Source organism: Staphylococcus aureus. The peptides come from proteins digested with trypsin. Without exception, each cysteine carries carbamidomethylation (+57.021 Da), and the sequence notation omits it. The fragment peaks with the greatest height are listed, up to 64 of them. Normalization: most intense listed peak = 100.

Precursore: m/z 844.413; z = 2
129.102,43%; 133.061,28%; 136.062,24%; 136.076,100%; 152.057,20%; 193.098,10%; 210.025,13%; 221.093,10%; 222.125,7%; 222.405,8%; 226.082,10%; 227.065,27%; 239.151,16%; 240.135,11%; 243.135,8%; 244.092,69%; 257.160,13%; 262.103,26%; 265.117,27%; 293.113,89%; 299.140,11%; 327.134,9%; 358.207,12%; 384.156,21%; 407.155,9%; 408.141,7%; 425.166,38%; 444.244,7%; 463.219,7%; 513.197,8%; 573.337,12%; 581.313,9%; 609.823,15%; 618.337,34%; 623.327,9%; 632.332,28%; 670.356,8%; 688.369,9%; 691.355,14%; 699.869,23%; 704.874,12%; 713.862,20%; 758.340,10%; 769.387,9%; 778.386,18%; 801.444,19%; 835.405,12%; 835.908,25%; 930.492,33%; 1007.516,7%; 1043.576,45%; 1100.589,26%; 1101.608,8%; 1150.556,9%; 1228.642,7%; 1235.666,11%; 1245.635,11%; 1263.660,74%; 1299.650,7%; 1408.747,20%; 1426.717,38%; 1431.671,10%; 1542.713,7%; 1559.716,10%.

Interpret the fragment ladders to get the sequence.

The precursor ion at m/z 844.413 carries charge 2+, so its neutral mass is 1686.811 Da.

Starting from water plus a proton (19.018), the y series reads from the C-terminus:
y1 133.061: +114.043 = N
y2 262.103: +129.042 = E
y3 425.166: +163.063 = Y
y? 758.340: +333.174 = residues left unassigned
y? 1431.671: +673.331 = residues left unassigned
y? 1559.716: +128.045 = Q
How far from the last y ion to MH+? 128.10 = K

Reading the b ions from the N-terminus, with a proton (1.007) as the start:
b2 257.160: +256.153 = tentatively K + Q, order unknown
b3 358.207: +101.047 = T
b5 573.337: +215.130 = tentatively K + S, order unknown
b6 688.369: +115.032 = D
b7 801.444: +113.075 = L/I
b8 930.492: +129.048 = E
b9 1043.576: +113.084 = L/I
b10 1100.589: +57.013 = G
b11 1263.660: +163.071 = Y
b12 1426.717: +163.057 = Y
The last b ion falls 243.09 short of MH+ minus water, which corresponds to tentatively D + Q, or E + N, or G + W, order unknown

From these steps alone: KQT{215.130}DLELGYYEN. Mass does not tell L from I, so L stands for either.

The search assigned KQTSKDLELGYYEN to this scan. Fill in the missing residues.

SK accounts for the 215.130 gap (calc. 215.127).
Calculated mass 1686.810 Da; observed 1686.811 Da.

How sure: confident, 99%
Identified fragments: 133.06 -> y1, 262.10 -> y2, 425.17 -> y3, 758.34 -> y6, 1431.67 -> y12, 1559.72 -> y13, 257.16 -> b2, 358.21 -> b3, 573.34 -> b5, 688.37 -> b6, 801.44 -> b7, 930.49 -> b8, 1043.58 -> b9, 1100.59 -> b10, 1263.66 -> b11, 632.33 -> b11++, 1426.72 -> b12, 713.86 -> b12++, 778.39 -> b13++, 244.09 -> y2-H2O, 407.16 -> y3-H2O, 408.14 -> y3-NH3, 1542.71 -> y13-NH3, 239.15 -> b2-H2O, 240.14 -> b2-NH3, 670.36 -> b6-H2O, 1245.64 -> b11-H2O, 623.33 -> b11-H2O++, 769.39 -> b13-H2O++, 1235.67 -> a11, 835.41 -> p-H2O++, 835.91 -> p-NH3++, 193.10 -> GY-CO internal, 221.09 -> GY internal, 243.14 -> LE internal, 265.12 -> YE-CO internal, 293.11 -> YE internal, 299.14 -> YY-CO internal, 327.13 -> YY internal, 384.16 -> GYY internal, 444.24 -> SKDL internal, 463.22 -> ELGY internal, 513.20 -> GYYE internal, 136.08 -> imm(Y)